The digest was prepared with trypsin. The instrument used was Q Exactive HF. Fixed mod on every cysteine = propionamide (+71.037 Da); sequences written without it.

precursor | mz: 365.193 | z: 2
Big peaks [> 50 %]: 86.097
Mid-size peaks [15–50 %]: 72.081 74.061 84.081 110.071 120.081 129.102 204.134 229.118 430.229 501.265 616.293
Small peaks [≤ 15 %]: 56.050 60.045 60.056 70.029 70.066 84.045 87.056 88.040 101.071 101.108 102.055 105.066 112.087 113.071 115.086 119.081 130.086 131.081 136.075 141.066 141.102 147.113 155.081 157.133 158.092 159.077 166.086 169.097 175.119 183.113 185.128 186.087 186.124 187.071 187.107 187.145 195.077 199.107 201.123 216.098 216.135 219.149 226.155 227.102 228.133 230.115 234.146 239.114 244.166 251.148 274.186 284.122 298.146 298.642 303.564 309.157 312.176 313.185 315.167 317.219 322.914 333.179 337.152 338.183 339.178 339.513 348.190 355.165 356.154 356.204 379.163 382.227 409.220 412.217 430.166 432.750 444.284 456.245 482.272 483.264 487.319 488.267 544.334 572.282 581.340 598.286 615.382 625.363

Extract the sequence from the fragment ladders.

Precursor: m/z 365.193; charge: 2+; neutral mass: 728.371 Da.

Reading from the C-terminal end, the y series starts at water plus a proton (19.018):
y1 147.113: +128.095 = K
y2 204.134: +57.021 = G
y3 333.179: +129.045 = E
y4 430.229: +97.050 = P
y5 501.265: +71.036 = A
y6 616.293: +115.028 = D
Gap from the last y ion to MH+: 113.09 = L/I

Result: LDAPEGK, 728.370 Da (calculated). The ladders do not distinguish L from I.

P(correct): 0.99
Ions assigned:
70.066,P immonium
84.045,E-H2O immonium
84.081,K-NH3 immonium
86.097,L/I immonium
88.040,D immonium
101.108,K immonium
102.055,E immonium
129.102,y1-H2O
130.086,y1-NH3
147.113,y1
186.124,y2-H2O
187.107,y2-NH3
201.123,a2
204.134,y2
229.118,b2
284.122,internal-DAP
315.167,y3-H2O
333.179,y3
412.217,y4-H2O
430.229,y4
501.265,y5
598.286,y6-H2O
616.293,y6